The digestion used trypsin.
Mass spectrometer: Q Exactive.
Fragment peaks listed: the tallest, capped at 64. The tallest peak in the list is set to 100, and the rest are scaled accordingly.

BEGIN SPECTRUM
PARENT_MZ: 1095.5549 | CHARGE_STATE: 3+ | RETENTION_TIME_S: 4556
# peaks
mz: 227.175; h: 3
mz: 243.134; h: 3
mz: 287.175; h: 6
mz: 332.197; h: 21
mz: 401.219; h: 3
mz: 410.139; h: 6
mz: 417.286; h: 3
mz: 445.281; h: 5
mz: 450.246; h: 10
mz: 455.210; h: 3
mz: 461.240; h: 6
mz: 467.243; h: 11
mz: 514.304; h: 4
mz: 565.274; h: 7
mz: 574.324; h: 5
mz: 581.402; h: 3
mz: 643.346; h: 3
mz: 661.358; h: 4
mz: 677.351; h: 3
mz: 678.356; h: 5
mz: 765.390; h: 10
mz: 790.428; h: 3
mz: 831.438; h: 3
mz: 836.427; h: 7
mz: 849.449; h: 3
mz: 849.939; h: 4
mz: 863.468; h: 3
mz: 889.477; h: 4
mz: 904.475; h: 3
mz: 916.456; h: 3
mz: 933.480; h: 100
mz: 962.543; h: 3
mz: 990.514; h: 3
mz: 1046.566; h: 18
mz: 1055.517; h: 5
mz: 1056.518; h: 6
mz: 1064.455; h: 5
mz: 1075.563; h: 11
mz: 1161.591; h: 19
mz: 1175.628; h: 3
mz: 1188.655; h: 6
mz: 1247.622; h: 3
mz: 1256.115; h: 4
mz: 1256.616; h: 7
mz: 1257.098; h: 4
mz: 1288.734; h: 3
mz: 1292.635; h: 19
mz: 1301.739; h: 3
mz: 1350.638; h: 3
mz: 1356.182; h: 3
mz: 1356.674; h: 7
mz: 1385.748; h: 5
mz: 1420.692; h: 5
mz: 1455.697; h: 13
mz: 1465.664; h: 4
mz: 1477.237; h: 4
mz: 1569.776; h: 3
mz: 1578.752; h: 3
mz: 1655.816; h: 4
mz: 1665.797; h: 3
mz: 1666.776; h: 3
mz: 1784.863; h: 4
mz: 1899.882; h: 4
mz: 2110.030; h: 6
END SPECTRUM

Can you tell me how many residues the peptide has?
29 residues long.

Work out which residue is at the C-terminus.
Arginine [R].

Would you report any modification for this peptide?
Yes. Modification(s): deamidation on N14.

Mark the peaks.
227.175,internal-IL
243.134,internal-LE
287.175,internal-TGK
332.197,b3
410.139,internal-YMD
417.286,a4
445.281,b4
450.246,y3
455.210,internal-PLN[+0.9840]E
467.243,y8++
565.274,y4
574.324,b5
643.346,b6-H2O
661.358,b6
678.356,y5
765.390,y6
836.427,y7
849.939,b16-H2O++
889.477,b8
916.456,y8-NH3
933.480,y8
990.514,b9
1046.566,y9
1055.517,y18++
1161.591,y10
1175.628,b11
1256.115,y22++
1256.616,y22++ 13C
1257.098,y22++ 13C2
1292.635,y11
1356.182,y24++
1356.674,y24++ 13C
1420.692,y25++
1455.697,y12
1477.237,y26++
1655.816,y14
1784.863,y15
1899.882,y16
2110.030,y18

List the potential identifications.
FAILESLDTGKPLN[+0.9840]ESLYMDLPASIDQFR
Match confidence: secure, 98%

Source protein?
Aldehyde dehydrogenase family protein (GPY51_05675, A0A6L9JKY3), residues 96 to 124.

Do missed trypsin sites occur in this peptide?
The peptide contains none.